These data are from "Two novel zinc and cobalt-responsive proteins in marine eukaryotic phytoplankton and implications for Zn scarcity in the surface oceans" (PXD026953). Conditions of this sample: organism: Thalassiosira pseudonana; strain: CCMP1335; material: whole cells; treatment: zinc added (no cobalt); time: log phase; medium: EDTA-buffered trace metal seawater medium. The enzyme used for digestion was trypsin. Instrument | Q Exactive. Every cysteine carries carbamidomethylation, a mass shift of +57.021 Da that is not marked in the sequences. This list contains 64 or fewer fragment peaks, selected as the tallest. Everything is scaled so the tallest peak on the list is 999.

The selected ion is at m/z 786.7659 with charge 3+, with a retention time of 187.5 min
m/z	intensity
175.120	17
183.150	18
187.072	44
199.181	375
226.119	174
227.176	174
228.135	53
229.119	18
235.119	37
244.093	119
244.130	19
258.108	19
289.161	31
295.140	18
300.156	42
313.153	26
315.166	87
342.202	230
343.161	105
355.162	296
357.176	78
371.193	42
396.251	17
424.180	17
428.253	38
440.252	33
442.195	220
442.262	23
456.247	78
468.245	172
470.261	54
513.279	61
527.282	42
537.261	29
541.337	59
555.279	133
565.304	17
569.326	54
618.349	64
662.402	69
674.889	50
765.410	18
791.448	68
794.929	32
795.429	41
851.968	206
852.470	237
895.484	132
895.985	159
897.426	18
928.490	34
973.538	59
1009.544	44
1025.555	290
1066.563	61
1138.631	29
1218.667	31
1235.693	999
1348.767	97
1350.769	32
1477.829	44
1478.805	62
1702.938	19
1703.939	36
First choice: LLDAGVSPQEIPLPHEFLINR 0.99
Elemental formula: C108H172N28O31; Monoisotopic mass: 2357.2743 Da; Neutral mass: 2357.276 Da; Order taken from the database: P8-Q9, F17-I19
Assigned peaks: {"y1": 175.12, "y2": 289.16, "y5": 662.40, "y6": 791.45, "y7": 928.49, "y8": 1025.56, "y8 2+": 513.28, "y9": 1138.63, "y10": 1235.69, "y10 2+": 618.35, "y11": 1348.77, "y11 2+": 674.89, "y12": 1477.83, "y14": 1702.94, "y14 2+": 851.97, "y15 2+": 895.48, "y17 2+": 973.54, "y19 2+": 1066.56, "b2": 227.18, "b3": 342.20, "b5": 470.26, "b6": 569.33, "y7-NH3 2+": 456.25, "y10-NH3": 1218.67, "y13-NH3 2+": 794.93, "a2": 199.18, "a6": 541.34, "int(DA)": 187.07, "int(PQ)": 226.12, "int(IN)": 228.14, "int(LD)": 229.12, "int(PH)": 235.12, "int(DAG)": 244.09, "int(GVS)": 244.13, "int(QE)": 258.11, "int(SPQ-H2O)": 295.14, "int(LDA)": 300.16, "int(SPQ)": 313.15, "int(AGVS)": 315.17, "int(DAGV)": 343.16, "int(PQE)": 355.16, "int(LDAG)": 357.18, "int(QEI)": 371.19, "int(SPQE)": 442.20, "int(PQEI)": 468.25, "y13-NH3 2+ isotope": 795.43, "y14 2+ isotope": 852.47, "y15 2+ isotope": 895.99, "y14 isotope": 1703.94}